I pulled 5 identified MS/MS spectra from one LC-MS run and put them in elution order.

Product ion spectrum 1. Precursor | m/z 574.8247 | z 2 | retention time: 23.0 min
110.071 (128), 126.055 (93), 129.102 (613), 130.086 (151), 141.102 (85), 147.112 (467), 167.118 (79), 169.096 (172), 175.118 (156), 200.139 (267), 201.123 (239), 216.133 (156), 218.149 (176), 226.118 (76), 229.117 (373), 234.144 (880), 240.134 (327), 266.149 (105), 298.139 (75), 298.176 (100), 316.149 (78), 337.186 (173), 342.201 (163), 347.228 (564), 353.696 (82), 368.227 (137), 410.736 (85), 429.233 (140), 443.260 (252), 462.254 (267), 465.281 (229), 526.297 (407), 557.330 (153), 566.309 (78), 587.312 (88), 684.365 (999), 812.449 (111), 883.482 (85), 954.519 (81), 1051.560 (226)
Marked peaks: [(129.102, "y1-18"), (130.086, "y1-17"), (141.102, "PA-28 internal"), (147.112, "y1"), (167.118, "a2"), (169.096, "PA internal"), (200.139, "y2-18"), (201.123, "y2-17"), (218.149, "y2"), (226.118, "PQ internal"), (240.134, "PAA internal"), (266.149, "b3"), (337.186, "b4"), (353.696, "b8^2+"), (368.227, "PAAK internal"), (443.260, "y4"), (465.281, "b5"), (526.297, "y11^2+"), (566.309, "p-17^2+"), (587.312, "y6"), (684.365, "y7")]
Proposed peptide: PPAAKPGSPQAK - 99%
Protein's organism: Homo sapiens

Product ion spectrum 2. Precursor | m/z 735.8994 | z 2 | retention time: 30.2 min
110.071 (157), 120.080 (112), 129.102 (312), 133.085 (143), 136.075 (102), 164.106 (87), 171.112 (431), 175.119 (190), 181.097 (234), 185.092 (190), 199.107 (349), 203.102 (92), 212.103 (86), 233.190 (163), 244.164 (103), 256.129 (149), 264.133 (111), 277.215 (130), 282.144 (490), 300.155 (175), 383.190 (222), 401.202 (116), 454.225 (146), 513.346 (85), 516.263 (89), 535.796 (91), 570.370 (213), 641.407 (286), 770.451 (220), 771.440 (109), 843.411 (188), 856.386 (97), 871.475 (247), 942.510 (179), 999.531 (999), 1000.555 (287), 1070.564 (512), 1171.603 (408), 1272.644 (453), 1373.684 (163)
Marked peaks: [(129.102, "y1-18"), (171.112, "a2"), (181.097, "b2-18"), (199.107, "b2"), (282.144, "b3-18"), (300.155, "b3"), (383.190, "b4-18"), (401.202, "b4"), (454.225, "b5-18"), (513.346, "y4"), (535.796, "y11^2+"), (570.370, "y5"), (641.407, "y6"), (770.451, "y7")]
Proposed peptide: PTTTAGATEAGPLRK - 99%
Protein's organism: Homo sapiens

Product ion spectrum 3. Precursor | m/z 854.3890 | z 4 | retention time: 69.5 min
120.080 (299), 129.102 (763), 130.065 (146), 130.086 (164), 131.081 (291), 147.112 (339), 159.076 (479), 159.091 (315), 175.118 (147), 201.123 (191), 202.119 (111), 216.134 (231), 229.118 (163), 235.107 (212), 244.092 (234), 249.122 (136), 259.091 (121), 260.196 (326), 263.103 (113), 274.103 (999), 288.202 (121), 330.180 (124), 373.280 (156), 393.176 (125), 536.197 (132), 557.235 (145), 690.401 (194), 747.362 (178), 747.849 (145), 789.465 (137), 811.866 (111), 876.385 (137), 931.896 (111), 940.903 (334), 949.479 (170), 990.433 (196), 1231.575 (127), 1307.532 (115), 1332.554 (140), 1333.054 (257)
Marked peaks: [(120.080, "F immonium"), (129.102, "y1-18"), (130.086, "y1-17"), (131.081, "a2"), (147.112, "y1"), (159.076, "b2"), (159.091, "W immonium"), (201.123, "VT internal"), (216.134, "SK internal"), (229.118, "VE internal"), (235.107, "DF-28 internal"), (244.092, "DQ internal"), (259.091, "EE internal"), (260.196, "y2"), (263.103, "DF internal"), (274.103, "b3"), (373.280, "y3"), (536.197, "b5"), (557.235, "PSWAD internal"), (690.401, "y6"), (747.362, "y13^2+"), (789.465, "y7")]
Proposed peptide: TGDFDSKPSWADQVEEEGEDDKC[+57.0215]VTSELLK - 90%
Protein's organism: Homo sapiens

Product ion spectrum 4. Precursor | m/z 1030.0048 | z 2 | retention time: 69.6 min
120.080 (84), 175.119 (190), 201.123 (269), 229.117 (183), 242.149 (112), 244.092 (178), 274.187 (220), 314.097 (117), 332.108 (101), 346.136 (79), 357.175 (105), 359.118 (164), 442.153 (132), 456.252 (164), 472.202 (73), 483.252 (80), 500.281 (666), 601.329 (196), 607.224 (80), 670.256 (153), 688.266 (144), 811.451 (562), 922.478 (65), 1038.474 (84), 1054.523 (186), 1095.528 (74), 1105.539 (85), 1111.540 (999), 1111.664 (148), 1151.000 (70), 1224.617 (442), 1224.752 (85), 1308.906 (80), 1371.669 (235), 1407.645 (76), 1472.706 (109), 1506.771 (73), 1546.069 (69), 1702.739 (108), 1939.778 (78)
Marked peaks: [(120.080, "F immonium"), (175.119, "y1"), (201.123, "a2"), (229.117, "b2"), (274.187, "y2"), (314.097, "DDT-18 internal"), (332.108, "DDT internal"), (357.175, "b3"), (359.118, "QDD internal"), (472.202, "b4"), (483.252, "y4-17"), (500.281, "y4"), (601.329, "y5")]
Proposed peptide: DLQDDTFIGNEPLTPEVR - 90%
Protein's organism: Homo sapiens

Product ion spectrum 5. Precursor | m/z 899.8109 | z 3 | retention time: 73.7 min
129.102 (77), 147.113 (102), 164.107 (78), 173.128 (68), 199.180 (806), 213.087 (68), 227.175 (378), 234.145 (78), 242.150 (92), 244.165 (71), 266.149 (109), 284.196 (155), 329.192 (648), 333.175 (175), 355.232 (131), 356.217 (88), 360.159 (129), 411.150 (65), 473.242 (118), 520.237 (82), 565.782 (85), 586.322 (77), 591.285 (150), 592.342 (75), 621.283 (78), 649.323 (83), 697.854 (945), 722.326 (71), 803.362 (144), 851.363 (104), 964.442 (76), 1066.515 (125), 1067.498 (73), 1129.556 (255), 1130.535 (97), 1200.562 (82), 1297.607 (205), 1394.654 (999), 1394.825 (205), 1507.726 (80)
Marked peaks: [(199.180, "a2"), (213.087, "PD internal"), (227.175, "b2"), (242.150, "AGL internal"), (266.149, "PPA internal"), (284.196, "GLI internal"), (329.192, "y3"), (355.232, "AGLI internal"), (356.217, "b3"), (591.285, "y5"), (592.342, "PPAPTK internal"), (649.323, "y12^2+"), (697.854, "y13^2+"), (803.362, "y7"), (1129.556, "y10")]
Proposed peptide: LIETTDYAGLIIPPAPTKPDFDGPR - 90%
Protein's organism: Homo sapiens

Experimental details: The sample is from Homo sapiens. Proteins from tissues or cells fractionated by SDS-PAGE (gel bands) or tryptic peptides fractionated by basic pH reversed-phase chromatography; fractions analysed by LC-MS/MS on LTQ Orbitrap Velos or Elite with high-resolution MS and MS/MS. Sample conditions: clinical group: histologically normal; time: adult; material: CD8+ T cells; extract: basic reversed-phase peptide fractionation; method: basic reversed-phase fractionation, LTQ Orbitrap Elite; fraction: 26. Peptides were fragmented with HCD.